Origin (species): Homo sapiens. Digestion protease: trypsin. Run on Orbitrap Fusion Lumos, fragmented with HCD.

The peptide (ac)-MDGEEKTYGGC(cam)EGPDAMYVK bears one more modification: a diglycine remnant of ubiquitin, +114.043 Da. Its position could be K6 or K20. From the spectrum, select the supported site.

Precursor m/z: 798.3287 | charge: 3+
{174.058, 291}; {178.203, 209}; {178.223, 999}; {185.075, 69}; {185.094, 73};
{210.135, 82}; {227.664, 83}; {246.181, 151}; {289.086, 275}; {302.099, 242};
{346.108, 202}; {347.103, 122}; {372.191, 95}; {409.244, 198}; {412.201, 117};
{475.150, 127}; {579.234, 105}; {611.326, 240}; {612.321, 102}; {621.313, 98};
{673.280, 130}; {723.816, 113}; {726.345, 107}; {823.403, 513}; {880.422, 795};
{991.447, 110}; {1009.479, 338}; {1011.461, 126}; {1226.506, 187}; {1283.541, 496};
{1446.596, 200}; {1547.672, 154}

With the modification at K6, the peptide reads (ac)-MDGEEK(gg)TYGGC(cam)EGPDAMYVK. Supporting ion data: y7 at 823.403, y8 at 880.422 and y9 at 1009.479. Fit: K6, not K20.

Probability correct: 99%
Ion assignments:
ion	m/z
b1	174.058
y2	246.181
b2	289.086
int DGE	302.099
b3	346.108
int GC(cam)E	347.103
int EK(gg)	372.191
y3	409.244
y7++	412.201
b4	475.150
y5	611.326
y13++	723.816
y6	726.345
y7	823.403
y8	880.422
y9-H2O	991.447
y9	1009.479
y11	1226.506
y12	1283.541
y13	1446.596
y14	1547.672